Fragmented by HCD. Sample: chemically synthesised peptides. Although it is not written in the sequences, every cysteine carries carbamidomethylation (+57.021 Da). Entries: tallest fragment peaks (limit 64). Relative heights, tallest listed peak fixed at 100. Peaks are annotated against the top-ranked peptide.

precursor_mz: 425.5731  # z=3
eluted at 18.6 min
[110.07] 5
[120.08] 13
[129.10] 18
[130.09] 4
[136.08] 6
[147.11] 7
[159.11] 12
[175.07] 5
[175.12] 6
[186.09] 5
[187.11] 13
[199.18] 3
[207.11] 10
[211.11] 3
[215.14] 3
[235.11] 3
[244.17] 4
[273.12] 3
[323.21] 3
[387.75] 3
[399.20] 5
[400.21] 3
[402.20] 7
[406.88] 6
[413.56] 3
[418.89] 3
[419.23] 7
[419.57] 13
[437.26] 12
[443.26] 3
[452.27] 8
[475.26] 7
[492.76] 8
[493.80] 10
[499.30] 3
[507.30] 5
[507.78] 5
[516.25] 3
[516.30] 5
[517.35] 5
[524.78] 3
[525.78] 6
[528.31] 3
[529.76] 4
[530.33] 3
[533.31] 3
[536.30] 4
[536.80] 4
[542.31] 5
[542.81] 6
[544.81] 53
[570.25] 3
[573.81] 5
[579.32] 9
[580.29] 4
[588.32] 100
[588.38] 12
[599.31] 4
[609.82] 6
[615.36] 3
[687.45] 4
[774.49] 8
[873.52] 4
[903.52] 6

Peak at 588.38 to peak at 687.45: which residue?
The separation is 99.07, consistent with valine (V) at residue mass 99.07.

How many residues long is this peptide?
It contains 12 residues.

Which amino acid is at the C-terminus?
Arginine, R.

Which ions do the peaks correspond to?
* 175.12 = y1
* 517.35 = y4
* 588.38 = y5
* 687.45 = y6
* 774.49 = y7
* 387.75 = y7(2+)
* 903.52 = y8
* 452.27 = y8(2+)
* 516.30 = y9(2+)
* 544.81 = y10(2+)
* 588.32 = y11(2+)
* 187.11 = b2
* 443.26 = y8-18(2+)
* 507.78 = y9-17(2+)
* 536.30 = y10-17(2+)
* 579.32 = y11-18(2+)
* 570.25 = b6-18
* 159.11 = a2
* 419.57 = prec-18(3+)
* 186.09 = int. GQ
* 215.14 = int. TL
* 273.12 = int. SGQ
* 536.80 = y10-17(2+) M+1

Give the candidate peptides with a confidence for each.
VSGQESVATLKR
ID confidence: high, 99%

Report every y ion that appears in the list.
y1, y4, y5, y6, y7, y8, y9, y10 and y11.

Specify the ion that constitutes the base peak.
The signal at m/z 588.32 corresponds to y11(2+), namely the last 11 residues (SGQESVATLKR), charge 2+.

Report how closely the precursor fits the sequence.
The m/z calculates to 425.5736, so the error is -1.2 ppm.

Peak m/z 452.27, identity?
Identity of m/z 452.27: y8(2+) - the last 8 residues (ESVATLKR), charge 2+.